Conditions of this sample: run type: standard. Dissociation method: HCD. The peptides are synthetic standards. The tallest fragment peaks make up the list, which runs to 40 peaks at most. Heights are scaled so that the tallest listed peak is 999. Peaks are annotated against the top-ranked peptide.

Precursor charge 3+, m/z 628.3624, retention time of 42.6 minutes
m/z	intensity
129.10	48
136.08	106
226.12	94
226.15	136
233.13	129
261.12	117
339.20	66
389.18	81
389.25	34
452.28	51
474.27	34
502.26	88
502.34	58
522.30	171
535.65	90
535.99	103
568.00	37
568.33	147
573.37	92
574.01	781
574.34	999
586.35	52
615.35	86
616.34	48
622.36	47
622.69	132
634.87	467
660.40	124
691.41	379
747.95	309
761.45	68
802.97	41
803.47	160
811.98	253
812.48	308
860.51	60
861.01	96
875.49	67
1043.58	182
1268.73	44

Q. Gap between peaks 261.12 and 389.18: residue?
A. A residue mass of 128.06, that of glutamine (Q), matches the observed gap of 128.06.

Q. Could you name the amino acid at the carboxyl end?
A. R, arginine.

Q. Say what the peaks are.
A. 389.25 -> y3 +TIR, 502.34 -> y4 +L, 573.37 -> y5 +A, 660.40 -> y6 +S, 761.45 -> y7 +T, 875.49 -> y8 +N, 1043.58 -> y10 +PA, 522.30 -> y10++, 586.35 -> y11++ +K, 1268.73 -> y12 +P, 634.87 -> y12++, 691.41 -> y13++ +L, 747.95 -> y14++ +I, 811.98 -> y15++ +Q, 860.51 -> y16++ +P, 574.01 -> y16+++, 261.12 -> b2 +YP, 389.18 -> b3 +Q, 502.26 -> b4 +I, 615.35 -> b5 +L, 802.97 -> y15-H2O++, 803.47 -> y15-NH3++, 233.13 -> a2, 474.27 -> a4, 622.36 -> p-H2O+++, 622.69 -> p-NH3+++, 226.12 -> PQ internal, 226.15 -> PK internal, 339.20 -> PQI internal, 452.28 -> PQIL internal, 136.08 -> immonium Y, 574.34 -> y16+++ iso1, 812.48 -> y15++ iso1, 861.01 -> y16++ iso1

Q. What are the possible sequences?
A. YPQILPKPANTSALTIR [secure, 99%]